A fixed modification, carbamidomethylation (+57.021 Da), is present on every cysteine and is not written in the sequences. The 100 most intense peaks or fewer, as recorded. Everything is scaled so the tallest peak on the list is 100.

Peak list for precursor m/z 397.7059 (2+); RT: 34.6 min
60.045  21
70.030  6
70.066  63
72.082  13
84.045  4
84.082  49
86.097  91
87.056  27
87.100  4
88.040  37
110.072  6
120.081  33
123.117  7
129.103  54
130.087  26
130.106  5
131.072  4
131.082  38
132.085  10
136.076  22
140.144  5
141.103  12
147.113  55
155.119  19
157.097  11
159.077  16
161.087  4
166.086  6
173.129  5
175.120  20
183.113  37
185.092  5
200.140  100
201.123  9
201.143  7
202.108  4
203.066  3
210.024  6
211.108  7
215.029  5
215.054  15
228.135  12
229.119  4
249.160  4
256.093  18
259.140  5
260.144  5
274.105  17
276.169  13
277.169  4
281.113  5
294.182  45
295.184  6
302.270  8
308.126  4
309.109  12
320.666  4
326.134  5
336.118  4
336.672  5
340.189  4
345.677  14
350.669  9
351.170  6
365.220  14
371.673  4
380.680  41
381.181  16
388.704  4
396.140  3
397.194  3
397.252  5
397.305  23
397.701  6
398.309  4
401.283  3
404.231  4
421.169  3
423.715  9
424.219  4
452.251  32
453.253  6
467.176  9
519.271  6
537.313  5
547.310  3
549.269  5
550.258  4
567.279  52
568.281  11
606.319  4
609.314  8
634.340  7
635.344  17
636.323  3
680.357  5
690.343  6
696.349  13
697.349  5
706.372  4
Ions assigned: a2 at 200.140; imm(L/I) at 86.097; y1 at 147.113; y1-H2O at 129.103; y5 at 567.279; imm(K-NH3) at 84.082; y2 at 294.182; imm(D) at 88.040; imm(F) at 120.081; y4 at 452.251; a1 at 87.056; y1-NH3 at 130.087; imm(S) at 60.045; int. DSA-H2O at 256.093; int. DSA at 274.105; y3 at 365.220; y2-H2O at 276.169; b2 at 228.135; y5 isotope at 568.281; b2-NH3 at 211.108; a2 isotope at 201.143; y2 isotope at 295.184; y4 isotope at 453.253; y6 at 680.357; b3-NH3 at 326.134; y1-H2O isotope at 130.106; y5-H2O at 549.269; imm(L/I) isotope at 87.100; y5-NH3 at 550.258; precursor-H2O 2+ at 388.704
Candidate peptides:
  NLDSAFK	secure, 99%
PTMs: none
Elemental formula: C35H55N9O12
Backbone bonds with an ion: 6 of 6
Observed mass: 793.397 Da

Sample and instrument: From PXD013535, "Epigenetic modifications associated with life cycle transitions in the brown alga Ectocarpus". The origin of the sample is Ectocarpus siliculosus. Experimental condition: strain: Ec32; material: histones from isolated nuclei; extract: acid-extracted histones, SDS-PAGE gel band, protease digest. Proteolysis: trypsin. Fragmentation by HCD; spectra measured on Q Exactive HF-X.